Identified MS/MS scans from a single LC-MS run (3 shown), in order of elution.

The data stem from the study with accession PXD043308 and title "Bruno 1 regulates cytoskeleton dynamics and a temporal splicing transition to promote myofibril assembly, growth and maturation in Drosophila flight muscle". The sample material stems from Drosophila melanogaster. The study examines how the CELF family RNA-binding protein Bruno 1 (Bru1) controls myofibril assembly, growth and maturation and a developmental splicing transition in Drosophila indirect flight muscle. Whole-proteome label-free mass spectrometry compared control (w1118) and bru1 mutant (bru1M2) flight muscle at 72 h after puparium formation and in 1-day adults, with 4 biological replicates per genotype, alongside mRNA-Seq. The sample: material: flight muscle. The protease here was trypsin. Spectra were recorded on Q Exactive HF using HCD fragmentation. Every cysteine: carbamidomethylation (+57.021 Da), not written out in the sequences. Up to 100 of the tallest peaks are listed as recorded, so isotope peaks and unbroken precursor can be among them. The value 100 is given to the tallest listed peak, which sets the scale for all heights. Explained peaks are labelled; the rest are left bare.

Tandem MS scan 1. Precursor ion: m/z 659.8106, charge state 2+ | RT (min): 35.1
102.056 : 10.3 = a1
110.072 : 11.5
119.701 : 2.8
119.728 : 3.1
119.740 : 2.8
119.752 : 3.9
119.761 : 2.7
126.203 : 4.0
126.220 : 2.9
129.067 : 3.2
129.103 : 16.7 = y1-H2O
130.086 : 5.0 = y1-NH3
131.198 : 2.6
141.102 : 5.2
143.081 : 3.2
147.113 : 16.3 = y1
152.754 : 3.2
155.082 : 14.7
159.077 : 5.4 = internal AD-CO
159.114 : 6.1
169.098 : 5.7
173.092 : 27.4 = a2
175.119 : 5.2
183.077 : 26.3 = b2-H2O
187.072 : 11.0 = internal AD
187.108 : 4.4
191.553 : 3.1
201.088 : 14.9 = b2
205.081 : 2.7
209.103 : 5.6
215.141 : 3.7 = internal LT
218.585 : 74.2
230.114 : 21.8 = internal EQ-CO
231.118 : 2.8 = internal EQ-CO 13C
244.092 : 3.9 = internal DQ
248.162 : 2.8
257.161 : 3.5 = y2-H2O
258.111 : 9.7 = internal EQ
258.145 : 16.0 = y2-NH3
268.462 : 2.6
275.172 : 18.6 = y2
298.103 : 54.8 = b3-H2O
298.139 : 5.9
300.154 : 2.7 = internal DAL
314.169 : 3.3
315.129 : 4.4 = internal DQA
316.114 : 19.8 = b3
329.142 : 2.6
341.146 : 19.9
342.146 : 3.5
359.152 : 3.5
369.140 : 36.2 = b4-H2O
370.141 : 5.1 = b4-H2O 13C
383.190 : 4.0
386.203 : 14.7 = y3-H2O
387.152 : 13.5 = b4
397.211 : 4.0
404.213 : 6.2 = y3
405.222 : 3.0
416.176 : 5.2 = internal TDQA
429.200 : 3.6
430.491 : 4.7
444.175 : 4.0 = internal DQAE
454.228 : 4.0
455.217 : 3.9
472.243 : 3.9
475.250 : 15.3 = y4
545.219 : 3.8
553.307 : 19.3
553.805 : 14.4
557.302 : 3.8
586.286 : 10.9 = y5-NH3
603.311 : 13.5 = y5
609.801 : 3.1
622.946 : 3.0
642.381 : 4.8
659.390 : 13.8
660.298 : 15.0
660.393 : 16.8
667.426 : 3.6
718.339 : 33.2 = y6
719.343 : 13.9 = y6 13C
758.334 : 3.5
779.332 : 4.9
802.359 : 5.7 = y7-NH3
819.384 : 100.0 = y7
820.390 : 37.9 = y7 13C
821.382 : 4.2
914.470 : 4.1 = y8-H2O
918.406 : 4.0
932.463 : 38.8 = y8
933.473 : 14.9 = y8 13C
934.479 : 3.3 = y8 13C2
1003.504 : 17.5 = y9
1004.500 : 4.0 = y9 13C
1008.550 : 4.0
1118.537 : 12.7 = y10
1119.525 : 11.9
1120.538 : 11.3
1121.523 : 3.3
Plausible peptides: {"EADALTDQAEQK": "almost certain, 99%"}
Precursor mass error: +1.4 ppm
Explained intensity: 64%

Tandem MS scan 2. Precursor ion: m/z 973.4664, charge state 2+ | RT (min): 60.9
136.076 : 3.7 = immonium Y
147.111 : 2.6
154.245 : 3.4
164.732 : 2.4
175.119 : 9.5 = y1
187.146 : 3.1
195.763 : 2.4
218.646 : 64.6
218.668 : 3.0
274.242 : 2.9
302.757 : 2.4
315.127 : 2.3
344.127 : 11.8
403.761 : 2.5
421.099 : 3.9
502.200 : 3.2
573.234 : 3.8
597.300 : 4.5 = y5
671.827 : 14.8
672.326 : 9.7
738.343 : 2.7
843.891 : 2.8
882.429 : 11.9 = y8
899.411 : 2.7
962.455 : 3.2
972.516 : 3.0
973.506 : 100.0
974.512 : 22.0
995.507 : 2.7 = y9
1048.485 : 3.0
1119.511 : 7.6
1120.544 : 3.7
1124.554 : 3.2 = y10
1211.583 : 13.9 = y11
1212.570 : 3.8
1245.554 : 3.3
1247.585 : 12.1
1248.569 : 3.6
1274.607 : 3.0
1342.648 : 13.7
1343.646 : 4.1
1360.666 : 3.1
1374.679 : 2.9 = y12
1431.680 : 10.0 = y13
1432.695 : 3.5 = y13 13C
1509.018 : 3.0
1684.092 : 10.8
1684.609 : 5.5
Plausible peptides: {"DALNTGYSELGEVTYTGR": "highly likely, 90%"}
Precursor mass error: +6.0 ppm
Explained intensity: 16%
Protein: LD46221p (Dmel\CG10916, Q7K1R6)
Species: Drosophila melanogaster

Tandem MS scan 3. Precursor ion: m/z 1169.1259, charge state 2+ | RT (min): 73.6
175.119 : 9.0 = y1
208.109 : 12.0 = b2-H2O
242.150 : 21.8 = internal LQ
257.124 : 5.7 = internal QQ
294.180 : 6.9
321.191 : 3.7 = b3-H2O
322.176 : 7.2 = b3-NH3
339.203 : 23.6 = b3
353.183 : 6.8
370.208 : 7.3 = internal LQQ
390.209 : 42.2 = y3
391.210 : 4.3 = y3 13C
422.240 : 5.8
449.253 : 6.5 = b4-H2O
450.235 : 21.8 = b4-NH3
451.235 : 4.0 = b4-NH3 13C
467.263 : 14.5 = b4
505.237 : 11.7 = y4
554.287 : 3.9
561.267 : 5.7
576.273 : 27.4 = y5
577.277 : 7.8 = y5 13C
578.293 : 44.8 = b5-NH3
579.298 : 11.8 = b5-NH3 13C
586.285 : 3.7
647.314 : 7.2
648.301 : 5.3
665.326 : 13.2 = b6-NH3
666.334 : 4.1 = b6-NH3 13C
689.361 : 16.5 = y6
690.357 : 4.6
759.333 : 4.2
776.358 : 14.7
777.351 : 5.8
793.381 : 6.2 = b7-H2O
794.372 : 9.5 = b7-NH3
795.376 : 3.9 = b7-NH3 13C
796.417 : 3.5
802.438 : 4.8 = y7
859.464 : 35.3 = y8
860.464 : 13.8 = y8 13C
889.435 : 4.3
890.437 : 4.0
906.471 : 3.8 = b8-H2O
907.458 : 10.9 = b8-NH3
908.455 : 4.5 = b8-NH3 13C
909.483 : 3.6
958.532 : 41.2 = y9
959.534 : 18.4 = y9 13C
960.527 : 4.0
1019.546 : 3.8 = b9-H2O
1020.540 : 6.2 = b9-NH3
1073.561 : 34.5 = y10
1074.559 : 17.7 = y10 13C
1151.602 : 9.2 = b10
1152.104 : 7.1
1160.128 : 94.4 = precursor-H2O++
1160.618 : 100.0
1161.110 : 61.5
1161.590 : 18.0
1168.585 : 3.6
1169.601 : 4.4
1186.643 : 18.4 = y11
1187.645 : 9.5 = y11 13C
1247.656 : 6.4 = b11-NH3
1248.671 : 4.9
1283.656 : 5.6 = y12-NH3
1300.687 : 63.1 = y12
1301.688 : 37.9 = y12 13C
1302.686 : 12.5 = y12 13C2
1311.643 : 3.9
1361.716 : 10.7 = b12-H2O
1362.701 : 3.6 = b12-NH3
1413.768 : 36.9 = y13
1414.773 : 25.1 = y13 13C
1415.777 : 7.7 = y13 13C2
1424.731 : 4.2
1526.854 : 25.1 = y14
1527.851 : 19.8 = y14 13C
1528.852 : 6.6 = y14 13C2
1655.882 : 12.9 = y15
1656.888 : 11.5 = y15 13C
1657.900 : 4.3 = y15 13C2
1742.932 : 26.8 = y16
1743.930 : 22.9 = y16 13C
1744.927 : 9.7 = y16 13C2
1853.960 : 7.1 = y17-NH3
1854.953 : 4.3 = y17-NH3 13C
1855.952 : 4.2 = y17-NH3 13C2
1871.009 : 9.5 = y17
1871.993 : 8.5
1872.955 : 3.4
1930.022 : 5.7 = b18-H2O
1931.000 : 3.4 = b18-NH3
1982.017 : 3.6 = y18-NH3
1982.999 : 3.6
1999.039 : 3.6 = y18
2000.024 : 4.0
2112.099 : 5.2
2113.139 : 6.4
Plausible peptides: {"QPLQQSELINLDVGLIADSQR": "almost certain, 99%"}
Precursor mass error: +1.6 ppm
Explained intensity: 76%
Protein: Fat-body protein 1 (Fbp1, Q04691)
Species: Drosophila melanogaster